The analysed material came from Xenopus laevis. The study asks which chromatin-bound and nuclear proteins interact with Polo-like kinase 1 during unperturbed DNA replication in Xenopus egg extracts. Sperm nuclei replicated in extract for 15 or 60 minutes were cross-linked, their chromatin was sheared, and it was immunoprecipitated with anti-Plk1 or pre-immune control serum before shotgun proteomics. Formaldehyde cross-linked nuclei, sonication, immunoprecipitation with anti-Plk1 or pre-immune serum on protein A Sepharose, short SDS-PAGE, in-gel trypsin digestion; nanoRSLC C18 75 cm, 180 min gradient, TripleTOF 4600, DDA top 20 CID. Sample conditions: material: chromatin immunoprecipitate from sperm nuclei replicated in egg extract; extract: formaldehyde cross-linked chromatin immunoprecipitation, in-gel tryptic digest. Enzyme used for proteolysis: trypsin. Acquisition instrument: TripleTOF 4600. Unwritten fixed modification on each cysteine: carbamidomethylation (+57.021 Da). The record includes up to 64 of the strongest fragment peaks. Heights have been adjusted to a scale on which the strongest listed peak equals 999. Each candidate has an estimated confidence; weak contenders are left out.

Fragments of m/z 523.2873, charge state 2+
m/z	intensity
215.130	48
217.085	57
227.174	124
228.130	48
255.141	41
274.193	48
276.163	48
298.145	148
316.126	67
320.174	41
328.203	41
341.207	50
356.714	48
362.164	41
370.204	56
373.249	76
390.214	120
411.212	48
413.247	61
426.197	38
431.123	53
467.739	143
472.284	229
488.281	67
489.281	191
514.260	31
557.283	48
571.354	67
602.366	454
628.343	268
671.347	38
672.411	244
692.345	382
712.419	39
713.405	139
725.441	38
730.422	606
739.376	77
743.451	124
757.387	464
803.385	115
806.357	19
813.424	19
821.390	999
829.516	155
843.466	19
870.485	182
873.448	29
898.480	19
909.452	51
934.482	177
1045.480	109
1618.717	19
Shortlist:
1) DTVQLVNTR (99%)
Molecular formula: C43H76N14O16
Error: +3.5 ppm
Explained intensity: 28%
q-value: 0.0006
Observed mass: 1044.560 Da
Peak assignments: y2 276.16 | y3 390.21 | y4 489.28 | y5 602.37 | y6 730.42 | b2 217.09 | b5 557.28 | y6-H2O 712.42 | y6-NH3 713.41 | y6-H2O++ 356.71 | b3-H2O 298.15 | b4-H2O 426.20